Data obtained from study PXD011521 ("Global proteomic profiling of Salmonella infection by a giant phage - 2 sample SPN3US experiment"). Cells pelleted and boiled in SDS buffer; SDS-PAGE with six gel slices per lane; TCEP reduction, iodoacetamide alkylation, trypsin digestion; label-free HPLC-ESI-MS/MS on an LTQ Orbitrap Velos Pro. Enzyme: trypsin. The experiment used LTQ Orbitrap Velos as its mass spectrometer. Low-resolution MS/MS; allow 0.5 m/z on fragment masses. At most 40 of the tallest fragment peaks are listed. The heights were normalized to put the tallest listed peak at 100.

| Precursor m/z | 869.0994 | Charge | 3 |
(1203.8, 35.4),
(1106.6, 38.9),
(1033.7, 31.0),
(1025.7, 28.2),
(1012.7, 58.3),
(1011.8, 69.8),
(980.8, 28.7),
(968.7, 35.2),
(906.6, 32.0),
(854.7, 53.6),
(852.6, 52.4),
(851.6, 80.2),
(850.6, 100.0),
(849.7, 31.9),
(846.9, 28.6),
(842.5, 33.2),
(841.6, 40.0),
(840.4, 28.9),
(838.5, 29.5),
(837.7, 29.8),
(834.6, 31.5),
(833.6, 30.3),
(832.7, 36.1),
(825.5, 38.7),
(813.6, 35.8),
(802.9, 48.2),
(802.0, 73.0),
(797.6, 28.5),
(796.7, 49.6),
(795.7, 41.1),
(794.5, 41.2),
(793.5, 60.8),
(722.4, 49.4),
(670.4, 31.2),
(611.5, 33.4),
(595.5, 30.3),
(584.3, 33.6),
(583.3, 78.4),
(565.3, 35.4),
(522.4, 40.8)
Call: TVPEGVSPEQSWSPW(+31.99)IASLAIYR
Match confidence: speculative
Not ruled out: TVPEGVSPEQSW(+31.99)SPWIASLAIYR - speculative
These differ only in where the modification sits.
Fragment matches (first sequence):
* 522.4 = y4
* 583.3 = b6
* 584.3 = b6 isotope
* 670.4 = b7
* 722.4 = y6
* 793.5 = y7
* 846.9 = y14-H2O 2+ or y14-NH3 2+
* 850.6 = b15 2+
* 906.6 = y8
* 968.7 = y16 2+